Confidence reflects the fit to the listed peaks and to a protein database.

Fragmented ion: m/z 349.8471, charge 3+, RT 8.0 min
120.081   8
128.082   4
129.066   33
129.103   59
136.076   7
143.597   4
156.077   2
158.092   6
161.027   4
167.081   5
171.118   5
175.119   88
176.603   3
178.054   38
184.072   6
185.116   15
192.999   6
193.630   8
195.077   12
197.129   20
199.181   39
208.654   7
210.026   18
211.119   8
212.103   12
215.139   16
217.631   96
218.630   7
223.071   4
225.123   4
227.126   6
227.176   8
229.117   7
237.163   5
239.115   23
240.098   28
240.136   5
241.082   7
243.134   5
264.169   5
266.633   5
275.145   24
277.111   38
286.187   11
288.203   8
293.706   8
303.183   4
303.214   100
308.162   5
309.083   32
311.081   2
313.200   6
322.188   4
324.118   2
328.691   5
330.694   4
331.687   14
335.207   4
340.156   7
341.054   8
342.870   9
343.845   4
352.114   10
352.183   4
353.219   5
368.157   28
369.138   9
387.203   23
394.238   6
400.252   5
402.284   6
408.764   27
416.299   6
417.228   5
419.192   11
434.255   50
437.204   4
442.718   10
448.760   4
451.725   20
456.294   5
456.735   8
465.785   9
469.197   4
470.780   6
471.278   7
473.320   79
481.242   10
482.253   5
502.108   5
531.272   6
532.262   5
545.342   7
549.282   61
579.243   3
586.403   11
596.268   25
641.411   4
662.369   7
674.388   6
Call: QQEIDMKR
How sure: 99%
Formula: C42H74N14O15S | Theoretical neutral mass: 1046.5179 Da | Matched intensity: 47% | Bonds covered: 5 of 7 | Precursor neutral mass: 1046.519 Da | Residues the ladder does not order: Q1-E3
Explained peaks: y2 at 303.21; y3++ at 217.63; y1 at 175.12; y4 at 549.28; y3 at 434.26; b3-H2O at 368.16; b2-NH3 at 240.10; b5-H2O at 596.27; y4++ at 275.15; y6-H2O++ at 387.20; b2-H2O at 239.12; y7-NH3++ at 451.73; EI-CO internal at 215.14; y5++ at 331.69; y2-NH3 at 286.19; b4-H2O at 481.24; b3-NH3 at 369.14; ID internal at 229.12; y5 at 662.37; y4-H2O at 531.27; y1-NH3 at 158.09; y3-NH3 at 417.23; EI internal at 243.13; y4-NH3++ at 266.63; parent-H2O+++ at 343.85; y2-NH3++ at 143.60; EI-H2O internal at 225.12

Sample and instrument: The sample material stems from Mus musculus. Sample conditions: material: testis lysate; treatment: immunoprecipitation with anti-SMG7. Proteins were subjected to digestion with trypsin. MS/MS on LTQ Orbitrap Elite, fragmentation by HCD.